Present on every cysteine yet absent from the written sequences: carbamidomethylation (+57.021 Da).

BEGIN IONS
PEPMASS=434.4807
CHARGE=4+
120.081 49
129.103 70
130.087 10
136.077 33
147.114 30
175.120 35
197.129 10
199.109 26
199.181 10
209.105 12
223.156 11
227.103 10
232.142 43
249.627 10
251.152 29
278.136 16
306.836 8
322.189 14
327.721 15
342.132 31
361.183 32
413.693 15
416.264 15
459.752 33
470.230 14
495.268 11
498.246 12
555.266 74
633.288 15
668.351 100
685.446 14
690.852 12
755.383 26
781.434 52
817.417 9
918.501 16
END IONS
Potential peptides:
1. KPEDYLAHLLGHEGR [99%]
Elemental formula: C77H119N23O23 | Matched intensity: 71% | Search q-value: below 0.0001 | Residues whose order the peaks leave open: K1-P2
Peak annotations: y1 175.120 | y2 232.142 | y3 361.183 | y4 498.246 | y4^2+ 249.627 | y5 555.266 | y5^2+ 278.136 | y6 668.351 | y7 781.434 | y8 918.501 | y8^2+ 459.752 | y8^3+ 306.836 | y9^2+ 495.268 | y12^2+ 690.852 | y13^2+ 755.383 | b4 470.230 | b5 633.288 | b7 817.417 | b4-17^2+ 227.103 | int AH 209.105 | int HL-28 223.156 | int HL 251.152 | int LAH 322.189 | int PED 342.132 | imm(Y) 136.077

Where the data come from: The sample under study is from Arabidopsis thaliana. Digested with trypsin. Acquired on Q Exactive.